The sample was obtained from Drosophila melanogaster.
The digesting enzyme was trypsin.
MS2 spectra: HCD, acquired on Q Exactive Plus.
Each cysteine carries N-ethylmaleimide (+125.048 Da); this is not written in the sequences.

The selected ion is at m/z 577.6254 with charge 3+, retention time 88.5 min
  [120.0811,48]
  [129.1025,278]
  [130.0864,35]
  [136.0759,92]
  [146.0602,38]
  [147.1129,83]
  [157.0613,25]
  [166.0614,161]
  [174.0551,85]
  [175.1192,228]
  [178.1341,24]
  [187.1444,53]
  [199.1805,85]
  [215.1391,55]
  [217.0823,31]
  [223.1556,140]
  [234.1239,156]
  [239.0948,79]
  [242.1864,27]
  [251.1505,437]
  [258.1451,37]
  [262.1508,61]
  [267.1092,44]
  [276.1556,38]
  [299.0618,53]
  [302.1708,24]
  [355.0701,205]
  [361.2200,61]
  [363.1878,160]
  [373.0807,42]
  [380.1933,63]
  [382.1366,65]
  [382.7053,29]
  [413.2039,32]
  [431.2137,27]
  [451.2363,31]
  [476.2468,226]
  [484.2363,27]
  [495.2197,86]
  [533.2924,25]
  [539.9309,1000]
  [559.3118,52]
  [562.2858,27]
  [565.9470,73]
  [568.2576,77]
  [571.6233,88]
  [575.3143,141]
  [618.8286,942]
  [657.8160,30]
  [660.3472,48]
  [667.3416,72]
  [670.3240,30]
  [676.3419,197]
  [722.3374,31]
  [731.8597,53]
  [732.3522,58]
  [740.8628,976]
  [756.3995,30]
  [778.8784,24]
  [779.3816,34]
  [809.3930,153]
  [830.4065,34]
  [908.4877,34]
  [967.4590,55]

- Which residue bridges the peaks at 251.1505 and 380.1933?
  The spacing of 129.0428 matches glutamate (E), whose residue mass is 129.0426.

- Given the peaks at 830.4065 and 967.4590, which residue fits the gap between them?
  The gap comes to 137.0525. The residue that fits is histidine (H), residue mass 137.0589.

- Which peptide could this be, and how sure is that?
  LHEDIRHYYSLER [confident, 99%]

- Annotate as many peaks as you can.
  y1+ (175.1192) | y5+ (667.3416) | y6+ (830.4065) | y7+ (967.4590) | y7++ (484.2363) | y8++ (562.2858) | y9++ (618.8286) | y10++ (676.3419) | y11++ (740.8628) | y12++ (809.3930) | y12+++ (539.9309) | b2+ (251.1505) | b3+ (380.1933) | b4+ (495.2197) | b6++ (382.7053) | b7++ (451.2363) | b10++ (657.8160) | b12++ (778.8784) | y11-H2O++ (731.8597) | y11-NH3++ (732.3522) | a2+ (223.1556) | precursor-H2O+++ (571.6233) | int HE (267.1092) | int HED (382.1366) | Imm-Y (136.0759) | b12++ isotope (779.3816)